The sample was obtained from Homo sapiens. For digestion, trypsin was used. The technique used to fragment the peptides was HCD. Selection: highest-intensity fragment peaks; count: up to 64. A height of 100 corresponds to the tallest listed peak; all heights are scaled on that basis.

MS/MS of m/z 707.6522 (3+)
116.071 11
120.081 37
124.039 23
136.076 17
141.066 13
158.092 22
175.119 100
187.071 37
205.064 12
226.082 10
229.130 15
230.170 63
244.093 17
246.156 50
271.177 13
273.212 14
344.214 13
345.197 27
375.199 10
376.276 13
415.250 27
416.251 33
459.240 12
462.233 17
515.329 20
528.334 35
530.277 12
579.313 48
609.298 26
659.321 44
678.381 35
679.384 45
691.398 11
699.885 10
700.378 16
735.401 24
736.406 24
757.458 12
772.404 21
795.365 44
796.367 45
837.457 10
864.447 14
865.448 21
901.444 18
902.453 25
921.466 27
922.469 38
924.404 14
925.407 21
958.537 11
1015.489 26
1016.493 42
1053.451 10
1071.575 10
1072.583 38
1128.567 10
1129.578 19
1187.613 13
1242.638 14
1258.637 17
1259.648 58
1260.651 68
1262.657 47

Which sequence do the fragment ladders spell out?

Precursor neutral mass is 2119.935 Da (m/z 707.6522, charge state 3+).

y ions: C-terminus first, starting mass water plus a proton (19.018):
y1 175.119: +156.101 = R
y2 246.156: +71.037 = A
y3 375.199: +129.043 = E
y4 462.233: +87.034 = S
y5 609.298: +147.065 = F
y(n) 795.365: +186.067 = possibly W, or A + D, or E + G (order not shown)
y(n) 924.404: +129.039 = E
y(n) 1053.451: +129.047 = E
Intact peptide (MH+) less the final y ion: 1067.49 = an unassigned stretch

b series, read from the N-terminus, beginning at a proton (1.007):
b1 416.251: +415.244 = W with the terminal +229.16
b2 579.313: +163.062 = Y
b3 678.381: +99.068 = V
b4 735.401: +57.020 = G
b5 864.447: +129.046 = E
b6 921.466: +57.019 = G

From b 921.466, y 1053.451 and the neutral mass: 147.03 = M(+15.99)

From these steps alone: (tmt)-WYVGEGM(ox)EE<186.067>FSEAR.

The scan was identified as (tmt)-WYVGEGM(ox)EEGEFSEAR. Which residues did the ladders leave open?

186.067 Da is GE, whose residues add up to 186.064.
The whole peptide comes to 2119.936 Da, against 2119.935 measured.

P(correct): 99%
Marked peaks: 120.081 = imm(F); 136.076 = imm(Y); 158.092 = y1-NH3; 175.119 = y1; 226.082 = internal-GEG-H2O; 229.130 = y2-NH3; 230.170 = tag ion; 244.093 = internal-GEG; 246.156 = y2; 375.199 = y3; 416.251 = b1; 462.233 = y4; 579.313 = b2; 609.298 = y5; 678.381 = b3; 735.401 = b4; 795.365 = y7; 796.367 = y7 M+1; 864.447 = b5; 921.466 = b6; 924.404 = y8; 1053.451 = y9